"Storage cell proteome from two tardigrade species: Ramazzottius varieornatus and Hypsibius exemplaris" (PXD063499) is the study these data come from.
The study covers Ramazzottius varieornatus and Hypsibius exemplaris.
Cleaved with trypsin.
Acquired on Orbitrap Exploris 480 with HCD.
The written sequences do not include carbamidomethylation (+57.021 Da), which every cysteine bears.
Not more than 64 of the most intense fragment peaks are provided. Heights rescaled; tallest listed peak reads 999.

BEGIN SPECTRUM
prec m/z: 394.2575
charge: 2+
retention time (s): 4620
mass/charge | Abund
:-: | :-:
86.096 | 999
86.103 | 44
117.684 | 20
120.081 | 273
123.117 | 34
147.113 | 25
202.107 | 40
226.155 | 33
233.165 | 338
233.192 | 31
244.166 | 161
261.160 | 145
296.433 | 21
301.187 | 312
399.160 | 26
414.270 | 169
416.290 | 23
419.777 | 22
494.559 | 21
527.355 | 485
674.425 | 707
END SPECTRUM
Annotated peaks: 147.113: y1 +K | 244.166: y2 +P | 301.187: y3 +G | 414.270: y4 +L | 527.355: y5 +L | 674.425: y6 +F | 261.160: b2 +IF | 226.155: y2-H2O | 233.165: a2 | 86.096: immonium L/I | 120.081: immonium F
Best hit: IFLLGPK
Estimated confidence: 99%
Alternatives: nothing close
Mods: none
Molecular formula: C40H66N8O8
Precursor mass error: +0.1 ppm
Explained intensity: 93%
Bond coverage: 6 of 6
Organism: Ramazzottius varieornatus
Observed mass: 786.500 Da
Residues whose order the peaks leave open: none